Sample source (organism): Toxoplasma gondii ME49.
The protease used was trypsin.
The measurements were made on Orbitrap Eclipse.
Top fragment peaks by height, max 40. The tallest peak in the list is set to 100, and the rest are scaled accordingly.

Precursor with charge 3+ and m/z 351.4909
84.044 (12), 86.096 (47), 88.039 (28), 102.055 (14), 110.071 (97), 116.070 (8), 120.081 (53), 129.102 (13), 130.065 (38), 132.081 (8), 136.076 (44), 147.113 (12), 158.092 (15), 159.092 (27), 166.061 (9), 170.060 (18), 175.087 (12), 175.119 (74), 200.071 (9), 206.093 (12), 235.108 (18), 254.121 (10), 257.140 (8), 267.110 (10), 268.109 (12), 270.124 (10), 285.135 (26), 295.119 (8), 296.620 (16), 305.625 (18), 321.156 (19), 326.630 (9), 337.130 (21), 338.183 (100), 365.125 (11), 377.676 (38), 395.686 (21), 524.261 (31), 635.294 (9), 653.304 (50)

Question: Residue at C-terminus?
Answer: Arginine, written R.

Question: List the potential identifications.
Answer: DFHEWYR (secure, 99%)

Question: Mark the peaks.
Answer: 84.044 [imm. E-18]; 88.039 [a1]; 102.055 [imm. E]; 110.071 [imm. H]; 120.081 [imm. F]; 136.076 [imm. Y]; 158.092 [y1-17]; 159.092 [imm. W]; 175.119 [y1]; 235.108 [a2]; 254.121 [y3-17^2+]; 257.140 [internal FH-28]; 267.110 [internal HE]; 285.135 [internal FH]; 321.156 [y2-17]; 338.183 [y2]; 395.686 [y5^2+]; 524.261 [y3]; 635.294 [y4-18]; 653.304 [y4]